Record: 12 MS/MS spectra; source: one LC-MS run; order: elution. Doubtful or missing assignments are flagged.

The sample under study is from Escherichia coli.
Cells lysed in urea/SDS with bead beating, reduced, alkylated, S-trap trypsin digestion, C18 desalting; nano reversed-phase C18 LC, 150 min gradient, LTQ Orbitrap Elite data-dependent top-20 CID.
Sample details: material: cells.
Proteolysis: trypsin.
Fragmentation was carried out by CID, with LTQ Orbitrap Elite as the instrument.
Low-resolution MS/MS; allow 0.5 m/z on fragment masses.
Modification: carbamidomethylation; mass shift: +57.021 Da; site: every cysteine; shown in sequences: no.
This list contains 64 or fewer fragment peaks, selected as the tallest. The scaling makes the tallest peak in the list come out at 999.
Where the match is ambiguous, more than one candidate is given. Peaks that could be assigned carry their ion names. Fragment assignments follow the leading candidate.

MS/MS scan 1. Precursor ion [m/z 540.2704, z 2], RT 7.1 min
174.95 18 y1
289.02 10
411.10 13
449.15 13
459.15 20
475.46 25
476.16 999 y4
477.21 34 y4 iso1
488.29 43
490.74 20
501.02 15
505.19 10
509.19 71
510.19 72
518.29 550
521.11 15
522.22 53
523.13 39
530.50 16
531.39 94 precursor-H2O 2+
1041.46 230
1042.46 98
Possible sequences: {"M(+15.99)SIKQM(+15.99)PGR": "toss-up, 40%", "anything else": "toss-up, 60%"}

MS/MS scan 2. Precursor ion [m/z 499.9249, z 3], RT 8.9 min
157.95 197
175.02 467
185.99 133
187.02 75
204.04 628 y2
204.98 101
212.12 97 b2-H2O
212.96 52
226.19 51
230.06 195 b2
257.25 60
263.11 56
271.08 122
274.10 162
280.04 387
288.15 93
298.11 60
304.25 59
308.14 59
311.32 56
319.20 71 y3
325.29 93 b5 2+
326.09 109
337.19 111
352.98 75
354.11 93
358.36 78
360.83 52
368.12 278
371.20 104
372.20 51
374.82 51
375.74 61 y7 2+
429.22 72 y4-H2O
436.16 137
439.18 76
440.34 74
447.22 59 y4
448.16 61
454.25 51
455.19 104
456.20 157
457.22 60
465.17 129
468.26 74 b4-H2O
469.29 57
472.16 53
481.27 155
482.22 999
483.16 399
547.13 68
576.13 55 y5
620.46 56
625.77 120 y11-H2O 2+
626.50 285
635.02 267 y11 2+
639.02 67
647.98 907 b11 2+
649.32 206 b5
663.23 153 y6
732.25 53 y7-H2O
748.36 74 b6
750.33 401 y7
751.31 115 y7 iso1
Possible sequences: {"TKQQYVSSEKDGK": "near certain, 99%"}
Mods: none
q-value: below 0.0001
Protein match: DNA topoisomerase 1 (topA, P06612)

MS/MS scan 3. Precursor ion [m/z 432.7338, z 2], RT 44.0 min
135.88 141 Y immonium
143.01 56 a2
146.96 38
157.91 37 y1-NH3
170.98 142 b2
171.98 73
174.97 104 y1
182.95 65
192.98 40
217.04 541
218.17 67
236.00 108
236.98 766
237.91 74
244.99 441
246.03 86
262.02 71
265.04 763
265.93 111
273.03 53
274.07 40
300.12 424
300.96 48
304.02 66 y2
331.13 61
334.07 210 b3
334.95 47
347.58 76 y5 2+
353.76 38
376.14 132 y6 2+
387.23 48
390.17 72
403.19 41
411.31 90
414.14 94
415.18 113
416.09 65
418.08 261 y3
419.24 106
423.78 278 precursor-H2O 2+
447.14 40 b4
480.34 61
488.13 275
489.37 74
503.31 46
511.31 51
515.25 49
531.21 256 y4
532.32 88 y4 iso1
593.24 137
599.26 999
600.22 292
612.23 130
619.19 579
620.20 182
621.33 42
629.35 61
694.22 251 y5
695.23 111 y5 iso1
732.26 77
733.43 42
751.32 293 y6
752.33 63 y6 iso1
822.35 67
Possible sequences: {"IGYINER": "near certain, 99%"}
Mods: none
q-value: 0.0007
Protein match: HTH-type transcriptional regulator YqhC (yqhC, Q46855)

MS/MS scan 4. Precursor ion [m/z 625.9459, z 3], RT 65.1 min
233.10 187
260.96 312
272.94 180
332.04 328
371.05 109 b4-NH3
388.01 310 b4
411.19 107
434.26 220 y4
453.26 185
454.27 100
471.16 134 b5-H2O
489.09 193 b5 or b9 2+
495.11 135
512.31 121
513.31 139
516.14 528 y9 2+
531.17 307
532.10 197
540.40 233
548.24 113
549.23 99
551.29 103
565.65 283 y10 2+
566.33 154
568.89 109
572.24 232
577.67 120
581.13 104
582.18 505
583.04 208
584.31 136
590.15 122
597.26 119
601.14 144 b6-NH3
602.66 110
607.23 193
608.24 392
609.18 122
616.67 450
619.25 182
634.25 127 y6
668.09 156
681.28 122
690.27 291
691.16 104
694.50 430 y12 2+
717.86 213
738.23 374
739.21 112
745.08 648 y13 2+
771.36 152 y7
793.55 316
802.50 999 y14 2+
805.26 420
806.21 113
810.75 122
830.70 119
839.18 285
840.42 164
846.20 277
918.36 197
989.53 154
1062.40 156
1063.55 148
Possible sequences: {"SGQDTEQVMEHAESATR": "near certain, 99%"}
Mods: none
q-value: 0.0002
Protein match: RNase E specificity factor CsrD (csrD, P13518)

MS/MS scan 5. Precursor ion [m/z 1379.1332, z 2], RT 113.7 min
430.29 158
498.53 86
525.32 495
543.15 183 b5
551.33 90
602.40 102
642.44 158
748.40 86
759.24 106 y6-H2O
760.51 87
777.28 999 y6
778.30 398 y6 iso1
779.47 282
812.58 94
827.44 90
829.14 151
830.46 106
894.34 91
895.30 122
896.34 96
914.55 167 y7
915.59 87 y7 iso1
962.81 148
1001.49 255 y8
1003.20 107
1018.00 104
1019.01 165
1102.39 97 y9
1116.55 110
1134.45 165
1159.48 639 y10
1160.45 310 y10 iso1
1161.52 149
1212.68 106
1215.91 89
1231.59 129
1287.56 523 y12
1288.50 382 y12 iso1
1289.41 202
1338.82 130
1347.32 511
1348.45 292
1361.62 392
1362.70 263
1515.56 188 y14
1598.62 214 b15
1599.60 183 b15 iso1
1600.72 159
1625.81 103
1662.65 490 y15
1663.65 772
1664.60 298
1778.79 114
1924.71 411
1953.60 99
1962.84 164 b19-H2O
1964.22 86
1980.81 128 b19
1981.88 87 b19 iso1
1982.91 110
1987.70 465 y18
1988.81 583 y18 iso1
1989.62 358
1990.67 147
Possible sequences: {"(-17.03)-QGCTIVQPLDM(+15.99)EVGAGTSHPMTCLR": "near certain, 99%"}
Mods: cyclisation to pyroglutamate on the N-terminus and oxidation on M11
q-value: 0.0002
Protein match: Glycine--tRNA ligase alpha subunit (glyQ, P67026)

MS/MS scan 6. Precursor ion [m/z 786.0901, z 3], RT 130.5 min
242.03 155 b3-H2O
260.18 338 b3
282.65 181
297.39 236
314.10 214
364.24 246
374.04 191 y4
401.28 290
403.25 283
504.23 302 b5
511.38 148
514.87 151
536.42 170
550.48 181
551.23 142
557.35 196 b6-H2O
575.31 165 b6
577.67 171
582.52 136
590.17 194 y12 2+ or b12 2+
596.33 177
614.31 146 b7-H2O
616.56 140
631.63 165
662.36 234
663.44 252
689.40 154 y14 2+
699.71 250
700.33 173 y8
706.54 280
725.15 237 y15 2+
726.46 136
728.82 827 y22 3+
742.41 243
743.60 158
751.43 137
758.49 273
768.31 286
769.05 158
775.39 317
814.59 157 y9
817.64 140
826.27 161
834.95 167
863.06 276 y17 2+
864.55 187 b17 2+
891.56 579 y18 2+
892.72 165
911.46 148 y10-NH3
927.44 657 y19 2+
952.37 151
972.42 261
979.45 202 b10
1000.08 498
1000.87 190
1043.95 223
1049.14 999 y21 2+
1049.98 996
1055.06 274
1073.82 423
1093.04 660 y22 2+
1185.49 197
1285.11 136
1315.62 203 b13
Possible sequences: {"TASPFAGYLAQAHINNAAAIVAGK": "near certain, 99%"}
Mods: none
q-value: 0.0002
Protein match: Probable deoxycholate-binding periplasmic protein YgiS (ygiS, Q46863)

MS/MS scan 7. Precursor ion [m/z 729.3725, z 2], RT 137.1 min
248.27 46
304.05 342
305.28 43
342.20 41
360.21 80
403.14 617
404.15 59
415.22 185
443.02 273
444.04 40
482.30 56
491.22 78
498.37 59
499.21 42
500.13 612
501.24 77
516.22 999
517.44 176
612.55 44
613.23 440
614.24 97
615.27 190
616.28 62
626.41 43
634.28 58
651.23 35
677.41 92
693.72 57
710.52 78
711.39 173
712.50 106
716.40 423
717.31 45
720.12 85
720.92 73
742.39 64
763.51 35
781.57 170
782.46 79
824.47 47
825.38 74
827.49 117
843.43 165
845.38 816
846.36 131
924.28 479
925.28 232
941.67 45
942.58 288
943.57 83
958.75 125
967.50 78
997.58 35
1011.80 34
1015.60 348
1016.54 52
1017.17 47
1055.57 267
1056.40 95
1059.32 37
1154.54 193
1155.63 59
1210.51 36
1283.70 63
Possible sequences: none found

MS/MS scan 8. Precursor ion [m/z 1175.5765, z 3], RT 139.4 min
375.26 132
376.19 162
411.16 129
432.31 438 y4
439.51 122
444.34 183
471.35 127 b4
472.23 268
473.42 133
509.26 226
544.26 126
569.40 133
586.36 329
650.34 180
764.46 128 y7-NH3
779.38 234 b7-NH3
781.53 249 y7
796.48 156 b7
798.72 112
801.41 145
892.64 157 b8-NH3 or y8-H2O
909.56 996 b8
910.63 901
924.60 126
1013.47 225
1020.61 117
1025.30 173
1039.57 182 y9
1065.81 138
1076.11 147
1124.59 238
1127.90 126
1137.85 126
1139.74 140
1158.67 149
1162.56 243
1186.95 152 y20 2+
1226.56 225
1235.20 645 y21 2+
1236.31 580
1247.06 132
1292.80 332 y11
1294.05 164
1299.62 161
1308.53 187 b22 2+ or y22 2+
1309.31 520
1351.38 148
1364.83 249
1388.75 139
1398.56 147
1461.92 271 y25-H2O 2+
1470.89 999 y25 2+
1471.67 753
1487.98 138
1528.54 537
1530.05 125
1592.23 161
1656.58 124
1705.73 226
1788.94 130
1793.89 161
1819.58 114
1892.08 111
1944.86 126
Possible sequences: {"(-17.03)-QVIFNPNLFPYENMEGKIDRPEEYADIATK": "very likely, 90%"}
Mods: cyclisation to pyroglutamate on the N-terminus
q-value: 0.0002
Protein match: UPF0227 protein YcfP (ycfP, P0A8E3)

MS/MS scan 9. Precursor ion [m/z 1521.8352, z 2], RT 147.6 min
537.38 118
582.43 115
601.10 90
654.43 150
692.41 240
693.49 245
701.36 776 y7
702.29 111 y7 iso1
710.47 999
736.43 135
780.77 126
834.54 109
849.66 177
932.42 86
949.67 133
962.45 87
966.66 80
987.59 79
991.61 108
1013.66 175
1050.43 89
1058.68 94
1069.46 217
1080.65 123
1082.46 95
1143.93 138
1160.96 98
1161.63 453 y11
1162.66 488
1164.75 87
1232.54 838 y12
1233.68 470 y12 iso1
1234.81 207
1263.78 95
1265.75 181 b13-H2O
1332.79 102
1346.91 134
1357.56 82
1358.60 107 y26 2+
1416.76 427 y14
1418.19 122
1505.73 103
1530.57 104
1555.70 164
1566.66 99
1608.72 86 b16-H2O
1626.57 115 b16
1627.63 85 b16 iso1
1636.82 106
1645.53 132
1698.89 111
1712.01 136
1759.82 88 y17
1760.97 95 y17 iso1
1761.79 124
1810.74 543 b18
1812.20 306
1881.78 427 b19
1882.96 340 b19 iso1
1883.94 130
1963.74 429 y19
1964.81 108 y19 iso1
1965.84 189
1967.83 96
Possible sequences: {"GVAVPEQVSVIGFDDIAIAPYTVPALSSVK": "very likely, 90%"}
Mods: none
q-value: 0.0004
Protein match: HTH-type transcriptional regulator AscG (ascG, P24242)

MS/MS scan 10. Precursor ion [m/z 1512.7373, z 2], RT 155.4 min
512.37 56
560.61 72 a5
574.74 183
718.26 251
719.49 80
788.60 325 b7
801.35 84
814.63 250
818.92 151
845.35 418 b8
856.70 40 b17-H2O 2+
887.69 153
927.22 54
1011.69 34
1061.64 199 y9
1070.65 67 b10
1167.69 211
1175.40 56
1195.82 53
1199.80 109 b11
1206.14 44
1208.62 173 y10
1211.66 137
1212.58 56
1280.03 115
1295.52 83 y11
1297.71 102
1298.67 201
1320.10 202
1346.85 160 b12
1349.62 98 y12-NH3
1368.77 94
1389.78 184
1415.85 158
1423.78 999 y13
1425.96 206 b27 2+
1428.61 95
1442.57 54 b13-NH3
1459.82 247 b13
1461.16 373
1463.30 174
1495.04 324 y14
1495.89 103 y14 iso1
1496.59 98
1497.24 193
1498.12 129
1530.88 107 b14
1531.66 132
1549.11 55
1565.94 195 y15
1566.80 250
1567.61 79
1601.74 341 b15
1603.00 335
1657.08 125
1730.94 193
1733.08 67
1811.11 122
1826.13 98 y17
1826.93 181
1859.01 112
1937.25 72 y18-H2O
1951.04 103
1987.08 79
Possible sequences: {"(-17.03)-QHPELEAGPQEFLAAGASFNQMVTALER": "very likely, 90%"}
Mods: cyclisation to pyroglutamate on the N-terminus
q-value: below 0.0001
Protein match: Sensor protein CpxA (cpxA, P0AE84)

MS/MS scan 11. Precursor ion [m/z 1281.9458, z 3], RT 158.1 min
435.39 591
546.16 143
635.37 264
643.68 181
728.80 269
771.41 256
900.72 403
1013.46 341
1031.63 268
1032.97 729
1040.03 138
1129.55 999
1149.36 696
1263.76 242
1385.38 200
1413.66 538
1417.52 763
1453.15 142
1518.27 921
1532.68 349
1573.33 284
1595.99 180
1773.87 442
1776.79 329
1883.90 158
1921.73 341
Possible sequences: no confident match

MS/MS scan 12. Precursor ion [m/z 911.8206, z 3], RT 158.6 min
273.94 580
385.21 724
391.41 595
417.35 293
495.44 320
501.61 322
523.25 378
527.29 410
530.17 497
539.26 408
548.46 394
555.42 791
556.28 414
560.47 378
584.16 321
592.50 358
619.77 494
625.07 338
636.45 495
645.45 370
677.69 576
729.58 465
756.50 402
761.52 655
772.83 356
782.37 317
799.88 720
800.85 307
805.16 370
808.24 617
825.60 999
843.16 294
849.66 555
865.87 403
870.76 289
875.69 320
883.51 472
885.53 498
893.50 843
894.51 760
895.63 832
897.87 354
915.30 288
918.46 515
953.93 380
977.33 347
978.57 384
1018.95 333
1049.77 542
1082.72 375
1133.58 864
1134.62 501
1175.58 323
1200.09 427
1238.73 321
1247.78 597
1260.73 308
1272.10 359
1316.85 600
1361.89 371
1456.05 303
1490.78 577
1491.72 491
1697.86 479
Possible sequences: no reliable match